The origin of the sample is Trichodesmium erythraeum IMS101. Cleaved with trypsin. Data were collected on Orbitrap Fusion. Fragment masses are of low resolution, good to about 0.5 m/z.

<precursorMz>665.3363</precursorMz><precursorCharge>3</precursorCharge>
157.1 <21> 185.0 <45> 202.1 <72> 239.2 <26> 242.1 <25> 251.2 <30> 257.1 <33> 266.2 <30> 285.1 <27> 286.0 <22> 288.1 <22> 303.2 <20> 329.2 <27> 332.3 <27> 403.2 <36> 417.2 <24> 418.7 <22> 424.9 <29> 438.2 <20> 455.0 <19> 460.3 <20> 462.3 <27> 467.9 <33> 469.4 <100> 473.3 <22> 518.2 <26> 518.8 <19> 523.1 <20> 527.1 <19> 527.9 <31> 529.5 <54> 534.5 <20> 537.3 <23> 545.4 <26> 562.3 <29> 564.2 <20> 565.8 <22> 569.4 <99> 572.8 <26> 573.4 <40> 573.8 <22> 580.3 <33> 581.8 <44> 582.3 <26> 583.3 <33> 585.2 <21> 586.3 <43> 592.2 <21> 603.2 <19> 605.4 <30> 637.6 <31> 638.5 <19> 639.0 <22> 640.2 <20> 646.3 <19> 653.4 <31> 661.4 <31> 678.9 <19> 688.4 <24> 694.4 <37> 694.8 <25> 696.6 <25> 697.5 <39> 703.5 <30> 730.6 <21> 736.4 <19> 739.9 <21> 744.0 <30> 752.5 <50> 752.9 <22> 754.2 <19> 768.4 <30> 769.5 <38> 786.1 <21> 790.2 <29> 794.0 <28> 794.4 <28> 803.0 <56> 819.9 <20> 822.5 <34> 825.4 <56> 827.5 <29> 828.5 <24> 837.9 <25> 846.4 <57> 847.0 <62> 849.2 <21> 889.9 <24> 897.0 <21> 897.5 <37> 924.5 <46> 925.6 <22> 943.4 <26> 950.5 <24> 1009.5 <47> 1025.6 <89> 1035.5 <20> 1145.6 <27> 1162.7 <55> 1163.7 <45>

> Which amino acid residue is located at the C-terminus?
K, that is, lysine.

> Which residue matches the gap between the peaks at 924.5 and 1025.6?
The residue mass of threonine (T) is 101.0, which matches the gap of 101.1.

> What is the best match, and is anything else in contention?
- SNTSTVEIHTVEINHQGK | 0.99

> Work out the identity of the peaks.
202.1 b2+
303.2 b3+
332.3 y3+
469.4 y4+
562.3 a6+
581.8 y10++
583.3 y5+
752.5 y13++
803.0 y14++
825.4 y7+
846.4 y15++
897.0 y16++
924.5 y8+
925.6 y8+ isotope
1025.6 y9+
1162.7 y10+
1163.7 y10+ isotope

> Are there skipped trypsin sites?
Missed cleavages: none.

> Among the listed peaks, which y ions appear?
y3, y4, y5, y7, y8, y9, y10, y13, y14, y15 and y16.

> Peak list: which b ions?
b2 and b3.

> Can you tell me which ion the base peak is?
The peak at m/z 469.4 is the ion y4+, which here means the last 4 residues (HQGK), charge 1+.